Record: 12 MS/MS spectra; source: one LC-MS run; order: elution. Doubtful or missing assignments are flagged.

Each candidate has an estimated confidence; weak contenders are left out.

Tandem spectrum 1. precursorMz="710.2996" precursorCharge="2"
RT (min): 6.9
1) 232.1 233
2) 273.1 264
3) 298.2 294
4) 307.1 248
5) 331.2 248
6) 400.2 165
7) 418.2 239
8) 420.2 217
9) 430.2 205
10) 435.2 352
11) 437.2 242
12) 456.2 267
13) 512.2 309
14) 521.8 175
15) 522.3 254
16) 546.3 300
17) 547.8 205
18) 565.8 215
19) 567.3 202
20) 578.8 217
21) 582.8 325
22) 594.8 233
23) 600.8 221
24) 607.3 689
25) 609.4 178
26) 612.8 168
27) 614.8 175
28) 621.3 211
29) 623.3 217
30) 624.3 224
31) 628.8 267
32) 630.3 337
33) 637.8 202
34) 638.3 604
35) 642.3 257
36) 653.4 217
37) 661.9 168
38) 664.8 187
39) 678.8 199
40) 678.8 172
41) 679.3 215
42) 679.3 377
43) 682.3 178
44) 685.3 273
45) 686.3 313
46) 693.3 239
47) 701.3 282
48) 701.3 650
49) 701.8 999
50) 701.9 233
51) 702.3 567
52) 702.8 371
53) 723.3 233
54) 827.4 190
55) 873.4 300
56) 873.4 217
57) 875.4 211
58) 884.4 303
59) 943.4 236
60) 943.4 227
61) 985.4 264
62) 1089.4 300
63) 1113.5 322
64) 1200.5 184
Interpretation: C(cam)AVSEHEATKC(cam)Q (confidence 99%)
Mods: carbamidomethylation on C1 and carbamidomethylation on C11 | Precursor mass error: -5.1 ppm | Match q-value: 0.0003 | Protein: Serotransferrin (TF, P02787) | Species: Homo sapiens
Fragment matches: 232.1 -> b2, 307.1 -> y2, 331.2 -> b3, 400.2 -> b4-H2O, 418.2 -> b4, 435.2 -> y3, 437.2 -> y7 2+, 594.8 -> y10 2+, 607.3 -> y5, 630.3 -> y11 2+, 701.3 -> p-H2O 2+, 873.4 -> y7, 884.4 -> b8, 985.4 -> b9, 1089.4 -> y9, 1113.5 -> b10

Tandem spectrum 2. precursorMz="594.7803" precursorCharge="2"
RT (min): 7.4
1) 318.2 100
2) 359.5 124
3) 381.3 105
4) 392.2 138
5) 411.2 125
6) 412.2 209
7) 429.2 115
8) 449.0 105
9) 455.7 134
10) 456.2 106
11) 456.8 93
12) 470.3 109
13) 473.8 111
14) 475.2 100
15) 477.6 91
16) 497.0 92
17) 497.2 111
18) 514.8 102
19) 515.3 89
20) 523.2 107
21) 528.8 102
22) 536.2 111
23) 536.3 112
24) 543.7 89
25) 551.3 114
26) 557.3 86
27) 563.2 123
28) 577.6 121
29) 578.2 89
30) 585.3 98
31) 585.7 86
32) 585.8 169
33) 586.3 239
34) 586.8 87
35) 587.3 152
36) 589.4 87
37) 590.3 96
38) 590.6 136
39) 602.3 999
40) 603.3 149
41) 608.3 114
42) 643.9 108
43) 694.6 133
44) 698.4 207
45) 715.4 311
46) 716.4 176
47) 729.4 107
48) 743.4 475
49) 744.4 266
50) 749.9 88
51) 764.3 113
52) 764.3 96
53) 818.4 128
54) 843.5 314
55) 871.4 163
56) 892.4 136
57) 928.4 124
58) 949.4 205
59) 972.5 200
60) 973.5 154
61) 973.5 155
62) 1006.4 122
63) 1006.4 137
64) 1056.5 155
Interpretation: SEEQLRQGQN (confidence 99%)
Mods: none | Precursor mass error: -5.9 ppm | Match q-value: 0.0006 | Protein: Transgelin-3 (TAGLN3, Q9UI15) | Species: Homo sapiens
Fragment matches: 318.2 -> y3 or a3, 429.2 -> y4-NH3, 456.2 -> b4-H2O, 551.3 -> y9 2+, 585.3 -> y5-NH3, 585.8 -> p-H2O 2+, 602.3 -> y5, 603.3 -> y5 isotope, 698.4 -> y6-NH3, 715.4 -> y6, 716.4 -> y6 isotope, 743.4 -> b6, 744.4 -> b6 isotope, 843.5 -> y7, 871.4 -> b7, 928.4 -> b8, 972.5 -> y8, 973.5 -> y8 isotope, 1056.5 -> b9

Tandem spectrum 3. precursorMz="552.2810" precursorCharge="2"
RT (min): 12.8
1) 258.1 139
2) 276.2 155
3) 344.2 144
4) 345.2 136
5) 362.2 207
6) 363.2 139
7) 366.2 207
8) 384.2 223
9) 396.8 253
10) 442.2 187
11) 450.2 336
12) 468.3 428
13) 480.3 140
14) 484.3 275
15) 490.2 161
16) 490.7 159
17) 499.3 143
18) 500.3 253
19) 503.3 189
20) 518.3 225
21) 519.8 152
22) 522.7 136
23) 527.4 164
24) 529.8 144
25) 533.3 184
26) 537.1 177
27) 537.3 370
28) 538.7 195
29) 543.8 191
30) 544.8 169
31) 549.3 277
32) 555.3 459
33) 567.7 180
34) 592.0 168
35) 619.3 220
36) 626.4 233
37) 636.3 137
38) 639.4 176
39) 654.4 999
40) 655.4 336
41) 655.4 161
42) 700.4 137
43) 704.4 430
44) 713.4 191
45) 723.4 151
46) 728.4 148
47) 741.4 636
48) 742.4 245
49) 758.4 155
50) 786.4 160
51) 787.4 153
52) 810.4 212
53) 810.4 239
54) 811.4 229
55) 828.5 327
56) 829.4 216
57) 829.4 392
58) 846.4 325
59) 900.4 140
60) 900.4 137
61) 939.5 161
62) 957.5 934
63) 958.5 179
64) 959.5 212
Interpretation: KEPISVSSEQ (confidence 99%)
Mods: none | Precursor mass error: -2.9 ppm | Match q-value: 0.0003 | Protein: Carbonic anhydrase 2 (CA2, P00918) | Species: Homo sapiens
Fragment matches: 258.1 -> b2, 276.2 -> y2, 363.2 -> y3, 450.2 -> y4, 468.3 -> b4, 537.3 -> b5-H2O, 549.3 -> y5, 555.3 -> b5, 619.3 -> y6-NH3, 636.3 -> y6, 654.4 -> b6, 655.4 -> b6 isotope, 723.4 -> b7-H2O, 741.4 -> b7, 742.4 -> b7 isotope, 810.4 -> b8-H2O, 828.5 -> b8, 829.4 -> y8-NH3, 846.4 -> y8, 939.5 -> b9-H2O, 957.5 -> b9

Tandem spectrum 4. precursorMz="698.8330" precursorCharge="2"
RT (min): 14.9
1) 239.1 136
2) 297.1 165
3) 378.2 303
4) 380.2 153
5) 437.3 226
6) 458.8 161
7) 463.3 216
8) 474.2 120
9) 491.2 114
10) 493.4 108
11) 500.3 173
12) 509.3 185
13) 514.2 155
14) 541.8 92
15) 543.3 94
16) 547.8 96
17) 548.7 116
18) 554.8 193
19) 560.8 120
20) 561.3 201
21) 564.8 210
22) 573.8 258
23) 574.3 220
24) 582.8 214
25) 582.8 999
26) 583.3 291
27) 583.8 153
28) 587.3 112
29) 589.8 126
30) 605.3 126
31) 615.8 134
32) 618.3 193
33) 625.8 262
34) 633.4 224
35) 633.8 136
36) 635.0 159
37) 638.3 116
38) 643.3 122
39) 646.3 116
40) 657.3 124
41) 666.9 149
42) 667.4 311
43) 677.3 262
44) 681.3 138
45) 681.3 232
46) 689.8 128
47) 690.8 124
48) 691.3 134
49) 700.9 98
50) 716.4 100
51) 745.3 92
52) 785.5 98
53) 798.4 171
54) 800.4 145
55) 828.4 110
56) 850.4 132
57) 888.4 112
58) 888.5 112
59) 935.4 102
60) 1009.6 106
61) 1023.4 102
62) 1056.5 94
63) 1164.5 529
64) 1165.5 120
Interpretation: VRTEETATEM(ox)LT (confidence 85%)
Mods: oxidation on M10 | Precursor mass error: -2.7 ppm | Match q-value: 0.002 | Protein: A-kinase anchor protein 12 (AKAP12, Q02952) | Species: Homo sapiens
Fragment matches: 239.1 -> b2-NH3, 380.2 -> y3, 491.2 -> y4-H2O, 509.3 -> y4, 582.8 -> b10 2+, 587.3 -> a5, 681.3 -> y6, 689.8 -> p-H2O 2+, 716.4 -> b6, 888.4 -> b8, 1164.5 -> b10, 1165.5 -> b10 isotope

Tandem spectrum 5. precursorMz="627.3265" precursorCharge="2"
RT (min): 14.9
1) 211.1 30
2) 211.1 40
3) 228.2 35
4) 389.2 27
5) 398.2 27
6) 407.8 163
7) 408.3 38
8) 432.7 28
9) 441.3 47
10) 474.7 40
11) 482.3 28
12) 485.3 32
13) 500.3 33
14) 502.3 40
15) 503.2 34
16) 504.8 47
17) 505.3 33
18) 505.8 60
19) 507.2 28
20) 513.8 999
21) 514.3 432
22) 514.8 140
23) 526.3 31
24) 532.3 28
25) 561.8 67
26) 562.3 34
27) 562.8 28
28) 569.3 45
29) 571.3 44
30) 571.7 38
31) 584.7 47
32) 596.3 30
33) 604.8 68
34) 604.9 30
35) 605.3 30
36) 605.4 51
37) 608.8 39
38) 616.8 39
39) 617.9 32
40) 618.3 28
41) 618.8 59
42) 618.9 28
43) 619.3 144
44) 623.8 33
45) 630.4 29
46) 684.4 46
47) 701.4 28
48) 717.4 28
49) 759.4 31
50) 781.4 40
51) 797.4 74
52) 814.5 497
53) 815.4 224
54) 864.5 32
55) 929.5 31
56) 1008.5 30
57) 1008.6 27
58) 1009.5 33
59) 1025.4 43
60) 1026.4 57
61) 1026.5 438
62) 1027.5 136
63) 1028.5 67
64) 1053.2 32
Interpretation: LNPDPSQKQNL (confidence 99%)
Mods: none | Precursor mass error: -2.2 ppm | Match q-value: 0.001 | Protein: Osteopontin (SPP1, P10451) | Species: Homo sapiens
Fragment matches: 211.1 -> b2-NH3, 407.8 -> y7 2+, 485.3 -> y4-NH3, 502.3 -> y4, 513.8 -> y9 2+, 630.4 -> y5, 717.4 -> y6, 797.4 -> y7-NH3, 814.5 -> y7, 815.4 -> y7 isotope, 929.5 -> y8, 1009.5 -> y9-NH3, 1026.5 -> y9, 1027.5 -> y9 isotope

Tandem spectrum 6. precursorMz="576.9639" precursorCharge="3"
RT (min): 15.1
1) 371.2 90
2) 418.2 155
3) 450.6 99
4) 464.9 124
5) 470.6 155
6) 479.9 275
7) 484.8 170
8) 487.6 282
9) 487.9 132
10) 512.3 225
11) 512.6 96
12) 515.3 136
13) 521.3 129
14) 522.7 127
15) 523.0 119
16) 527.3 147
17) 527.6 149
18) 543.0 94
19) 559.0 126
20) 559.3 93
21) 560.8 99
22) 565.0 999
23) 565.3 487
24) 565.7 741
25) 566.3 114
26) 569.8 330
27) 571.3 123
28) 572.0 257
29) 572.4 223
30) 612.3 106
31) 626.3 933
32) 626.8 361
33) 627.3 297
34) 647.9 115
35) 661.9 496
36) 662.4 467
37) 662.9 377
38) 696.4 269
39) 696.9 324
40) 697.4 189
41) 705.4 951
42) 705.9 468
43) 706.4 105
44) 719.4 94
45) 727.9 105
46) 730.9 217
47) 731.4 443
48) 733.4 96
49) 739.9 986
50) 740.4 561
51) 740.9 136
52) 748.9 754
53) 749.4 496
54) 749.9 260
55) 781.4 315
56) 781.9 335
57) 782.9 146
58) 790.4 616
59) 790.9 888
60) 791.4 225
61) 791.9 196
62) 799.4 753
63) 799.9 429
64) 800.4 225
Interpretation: DGKIKHEDTNLASSTI (confidence 65%); else DGKLKHEDTNLASSTI (confidence 20%); else DGKLKHEDTNLASSTL (confidence 5%)
Leucine and isoleucine cannot be told apart here.
Fragment matches for the first candidate: 569.8 -> b10 2+, 626.3 -> b11 2+, 661.9 -> b12 2+, 705.4 -> y7, 748.9 -> b14 2+, 799.4 -> b15 2+

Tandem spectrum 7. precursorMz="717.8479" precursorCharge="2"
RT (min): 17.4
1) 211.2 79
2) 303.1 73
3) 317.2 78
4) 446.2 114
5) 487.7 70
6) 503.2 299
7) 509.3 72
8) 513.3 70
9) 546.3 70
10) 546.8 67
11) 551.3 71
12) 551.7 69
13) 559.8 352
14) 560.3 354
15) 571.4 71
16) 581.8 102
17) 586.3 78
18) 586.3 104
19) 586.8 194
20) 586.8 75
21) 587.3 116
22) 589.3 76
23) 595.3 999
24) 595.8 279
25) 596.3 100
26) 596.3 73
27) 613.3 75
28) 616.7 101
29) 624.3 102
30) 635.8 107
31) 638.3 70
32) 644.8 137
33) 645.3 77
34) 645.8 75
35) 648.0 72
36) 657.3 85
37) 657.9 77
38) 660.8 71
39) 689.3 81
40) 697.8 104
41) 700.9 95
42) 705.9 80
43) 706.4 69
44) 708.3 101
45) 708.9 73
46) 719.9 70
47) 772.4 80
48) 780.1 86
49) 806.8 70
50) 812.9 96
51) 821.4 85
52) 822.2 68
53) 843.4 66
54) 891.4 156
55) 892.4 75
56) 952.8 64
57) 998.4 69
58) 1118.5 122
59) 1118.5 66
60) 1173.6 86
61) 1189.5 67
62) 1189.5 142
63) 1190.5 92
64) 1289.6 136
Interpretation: TC(cam)SGEKEVNLAVQ (confidence 99%)
Mods: carbamidomethylation on C2 | Precursor mass error: -0.6 ppm | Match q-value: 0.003 | Protein: 4-trimethylaminobutyraldehyde dehydrogenase (ALDH9A1, P49189) | Species: Homo sapiens
Fragment matches: 317.2 -> y3, 446.2 -> b8 2+, 503.2 -> b9 2+, 559.8 -> b10 2+, 587.3 -> y11 2+, 595.3 -> b11 2+, 644.8 -> b12 2+, 645.3 -> b6-H2O, 708.9 -> p-H2O 2+, 772.4 -> y7, 891.4 -> b8, 892.4 -> b8 isotope, 1118.5 -> b10, 1173.6 -> y11, 1189.5 -> b11, 1190.5 -> b11 isotope

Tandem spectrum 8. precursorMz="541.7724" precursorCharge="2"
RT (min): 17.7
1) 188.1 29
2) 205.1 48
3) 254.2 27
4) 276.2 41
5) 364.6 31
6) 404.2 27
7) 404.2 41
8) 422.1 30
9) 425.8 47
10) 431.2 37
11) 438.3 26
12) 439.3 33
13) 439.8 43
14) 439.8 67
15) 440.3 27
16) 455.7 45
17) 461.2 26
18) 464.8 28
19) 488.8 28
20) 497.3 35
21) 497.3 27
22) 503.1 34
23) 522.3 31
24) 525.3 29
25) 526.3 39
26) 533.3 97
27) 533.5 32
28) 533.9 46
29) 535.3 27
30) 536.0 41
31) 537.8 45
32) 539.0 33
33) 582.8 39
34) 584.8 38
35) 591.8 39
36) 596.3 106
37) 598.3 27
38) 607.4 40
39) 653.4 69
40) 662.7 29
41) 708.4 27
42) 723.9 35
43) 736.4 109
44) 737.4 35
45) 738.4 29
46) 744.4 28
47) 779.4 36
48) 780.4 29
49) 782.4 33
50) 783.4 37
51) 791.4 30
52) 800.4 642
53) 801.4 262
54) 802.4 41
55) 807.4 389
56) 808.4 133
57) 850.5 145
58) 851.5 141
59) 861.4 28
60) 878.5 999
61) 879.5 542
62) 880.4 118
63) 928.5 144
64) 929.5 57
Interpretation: GPQPRAEAAW (confidence 99%)
Mods: none | Precursor mass error: -0.2 ppm | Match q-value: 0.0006 | Protein: S-arrestin (SAG, P10523) | Species: Homo sapiens
Fragment matches: 205.1 -> y1, 276.2 -> y2, 607.4 -> b6, 708.4 -> a7, 736.4 -> b7, 737.4 -> b7 isotope, 779.4 -> a8, 782.4 -> y7-H2O, 783.4 -> y7-NH3, 800.4 -> y7, 801.4 -> y7 isotope, 807.4 -> b8, 808.4 -> b8 isotope, 850.5 -> a9, 861.4 -> b9-NH3, 878.5 -> b9, 879.5 -> b9 isotope, 928.5 -> y8, 929.5 -> y8 isotope

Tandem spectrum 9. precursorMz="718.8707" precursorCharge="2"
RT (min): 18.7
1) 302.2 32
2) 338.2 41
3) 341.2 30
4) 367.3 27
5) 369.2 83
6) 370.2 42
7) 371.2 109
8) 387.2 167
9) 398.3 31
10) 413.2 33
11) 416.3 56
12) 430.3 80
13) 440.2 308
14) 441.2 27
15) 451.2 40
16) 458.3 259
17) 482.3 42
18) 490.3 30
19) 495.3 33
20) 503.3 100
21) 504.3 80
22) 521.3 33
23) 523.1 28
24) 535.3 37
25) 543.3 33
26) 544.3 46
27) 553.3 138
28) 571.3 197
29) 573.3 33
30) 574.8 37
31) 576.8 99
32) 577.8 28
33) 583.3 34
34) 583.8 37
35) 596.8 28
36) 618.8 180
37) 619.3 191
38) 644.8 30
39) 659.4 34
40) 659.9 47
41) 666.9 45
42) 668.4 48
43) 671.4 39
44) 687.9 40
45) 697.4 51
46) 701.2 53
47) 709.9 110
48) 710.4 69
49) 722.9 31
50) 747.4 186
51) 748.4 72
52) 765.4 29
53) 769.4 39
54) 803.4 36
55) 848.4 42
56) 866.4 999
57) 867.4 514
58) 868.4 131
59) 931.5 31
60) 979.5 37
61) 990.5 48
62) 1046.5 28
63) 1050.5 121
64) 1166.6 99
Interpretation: SLADALPEHSPAKT (confidence 99%)
Mods: none | Precursor mass error: -2.7 ppm | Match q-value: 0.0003 | Protein: MAPK-interacting and spindle-stabilizing protein-like (MAPK1IP1L, Q8NDC0) | Species: Homo sapiens
Fragment matches: 302.2 -> y3-NH3, 369.2 -> b4-H2O, 387.2 -> b4, 398.3 -> y4-H2O, 416.3 -> y4, 430.3 -> a5, 440.2 -> b5-H2O, 458.3 -> b5, 490.3 -> y9 2+, 503.3 -> y5, 543.3 -> a6, 553.3 -> b6-H2O, 571.3 -> b6, 583.3 -> y11 2+, 618.8 -> y12 2+, 668.4 -> b7, 709.9 -> p-H2O 2+, 848.4 -> y8-H2O, 866.4 -> y8, 867.4 -> y8 isotope, 979.5 -> y9, 1050.5 -> y10

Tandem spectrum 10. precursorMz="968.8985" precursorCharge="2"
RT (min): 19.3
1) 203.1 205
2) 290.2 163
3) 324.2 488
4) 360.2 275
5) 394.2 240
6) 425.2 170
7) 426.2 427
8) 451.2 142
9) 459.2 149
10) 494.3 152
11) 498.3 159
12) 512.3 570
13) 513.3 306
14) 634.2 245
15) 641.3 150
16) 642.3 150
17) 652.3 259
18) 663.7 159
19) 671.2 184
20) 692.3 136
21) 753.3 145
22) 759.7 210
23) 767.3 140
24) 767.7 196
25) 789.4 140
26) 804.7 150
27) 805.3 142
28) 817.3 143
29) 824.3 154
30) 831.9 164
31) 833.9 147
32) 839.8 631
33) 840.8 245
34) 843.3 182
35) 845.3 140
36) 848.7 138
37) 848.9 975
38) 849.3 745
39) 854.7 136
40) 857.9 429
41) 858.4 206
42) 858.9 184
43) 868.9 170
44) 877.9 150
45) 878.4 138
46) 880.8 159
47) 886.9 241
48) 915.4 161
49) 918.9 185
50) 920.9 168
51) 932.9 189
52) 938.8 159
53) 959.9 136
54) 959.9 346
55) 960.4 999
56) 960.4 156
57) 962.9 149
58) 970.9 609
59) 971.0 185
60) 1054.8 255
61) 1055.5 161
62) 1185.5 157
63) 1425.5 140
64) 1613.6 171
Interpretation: EYTEETEEREESTTGF (confidence 99%)
Mods: none | Precursor mass error: -1.7 ppm | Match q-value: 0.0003 | Protein: Thyroid hormone receptor-associated protein 3 (THRAP3, Q9Y2W1) | Species: Homo sapiens
Fragment matches: 324.2 -> y3, 394.2 -> b3, 425.2 -> y4, 494.3 -> y5-H2O, 512.3 -> y5, 634.2 -> b5-H2O, 641.3 -> y6, 652.3 -> b5, 753.3 -> b6, 857.9 -> b14 2+, 960.4 -> p-H2O 2+, 1055.5 -> y9, 1425.5 -> b11, 1613.6 -> b13

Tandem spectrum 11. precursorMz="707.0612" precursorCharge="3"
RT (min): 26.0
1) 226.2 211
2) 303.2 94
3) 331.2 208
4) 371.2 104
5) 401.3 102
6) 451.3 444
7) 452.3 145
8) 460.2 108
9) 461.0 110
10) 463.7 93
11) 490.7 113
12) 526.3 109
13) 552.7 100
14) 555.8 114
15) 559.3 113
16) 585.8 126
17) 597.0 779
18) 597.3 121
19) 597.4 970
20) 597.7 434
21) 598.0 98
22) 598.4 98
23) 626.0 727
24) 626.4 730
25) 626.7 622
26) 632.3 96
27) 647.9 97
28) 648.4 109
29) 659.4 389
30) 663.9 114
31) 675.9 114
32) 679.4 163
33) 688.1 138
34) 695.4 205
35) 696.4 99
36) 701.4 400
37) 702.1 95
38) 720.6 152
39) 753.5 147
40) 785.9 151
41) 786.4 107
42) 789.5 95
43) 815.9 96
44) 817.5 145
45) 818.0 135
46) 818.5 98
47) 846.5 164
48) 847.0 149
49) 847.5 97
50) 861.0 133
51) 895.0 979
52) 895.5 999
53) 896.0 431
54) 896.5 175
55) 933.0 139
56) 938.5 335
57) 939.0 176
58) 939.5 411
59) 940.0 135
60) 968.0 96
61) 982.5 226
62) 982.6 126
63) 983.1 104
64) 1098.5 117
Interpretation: GSVSPGGVKLEISTKEVPVVH (confidence 99%)
Mods: none | Precursor mass error: -3.2 ppm | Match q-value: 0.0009 | Protein: Band 4.1-like protein 3 (EPB41L3, Q9Y2J2) | Species: Homo sapiens
Fragment matches: 226.2 -> b3-H2O or y4 2+, 331.2 -> b4, 451.3 -> y4, 452.3 -> y4 isotope, 597.3 -> y17 3+ or b13-H2O 2+, 626.4 -> y18 3+, 659.4 -> y19 3+, 675.9 -> y12 2+, 679.4 -> y6, 701.4 -> p-H2O 3+, 789.5 -> y14 2+ or y7-H2O, 818.0 -> y15 2+, 846.5 -> y16 2+, 895.0 -> y17 2+, 933.0 -> b19 2+, 938.5 -> y18 2+, 982.5 -> b20 2+

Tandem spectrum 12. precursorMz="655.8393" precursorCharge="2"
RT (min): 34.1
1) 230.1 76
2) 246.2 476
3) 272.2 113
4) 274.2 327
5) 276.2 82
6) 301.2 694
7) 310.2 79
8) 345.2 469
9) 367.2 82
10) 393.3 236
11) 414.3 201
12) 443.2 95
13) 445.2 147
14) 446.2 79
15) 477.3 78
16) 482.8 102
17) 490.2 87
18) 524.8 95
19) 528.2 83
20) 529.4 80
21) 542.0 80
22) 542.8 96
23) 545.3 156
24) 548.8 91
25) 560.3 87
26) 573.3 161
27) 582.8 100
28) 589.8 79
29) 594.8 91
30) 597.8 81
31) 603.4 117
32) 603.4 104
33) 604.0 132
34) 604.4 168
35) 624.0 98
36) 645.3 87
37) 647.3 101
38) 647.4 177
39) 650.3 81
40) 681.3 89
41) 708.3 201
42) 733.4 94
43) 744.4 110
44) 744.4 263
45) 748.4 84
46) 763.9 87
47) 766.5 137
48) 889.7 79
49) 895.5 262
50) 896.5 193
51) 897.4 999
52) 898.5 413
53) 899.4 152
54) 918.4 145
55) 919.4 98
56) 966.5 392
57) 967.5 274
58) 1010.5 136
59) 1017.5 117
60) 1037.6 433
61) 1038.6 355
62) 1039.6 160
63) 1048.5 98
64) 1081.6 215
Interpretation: C(cam)LAAEYPIVKF (confidence 99%)
Mods: carbamidomethylation on C1 | Precursor mass error: -7.6 ppm | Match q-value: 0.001 | Protein: Phosducin (PDC, P20941) | Species: Homo sapiens
Fragment matches: 246.2 -> a2, 274.2 -> b2, 276.2 -> y2-H2O, 345.2 -> b3, 393.3 -> y3, 545.3 -> b5, 603.4 -> y5, 708.3 -> b6, 766.5 -> y6, 895.5 -> y7, 896.5 -> y7 isotope, 918.4 -> b8, 919.4 -> b8 isotope, 966.5 -> y8, 967.5 -> y8 isotope, 1017.5 -> b9, 1037.6 -> y9, 1038.6 -> y9 isotope

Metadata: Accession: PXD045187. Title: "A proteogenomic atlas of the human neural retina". Origin (species): Homo sapiens. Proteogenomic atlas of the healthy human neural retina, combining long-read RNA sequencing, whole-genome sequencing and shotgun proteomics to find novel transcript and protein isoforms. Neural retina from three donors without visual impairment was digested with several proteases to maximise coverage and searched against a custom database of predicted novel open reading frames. The proteins underwent chymotrypsin digestion. Tandem mass spectra were obtained on timsTOF Pro 2. MS2 resolution: low (0.5 m/z tolerance).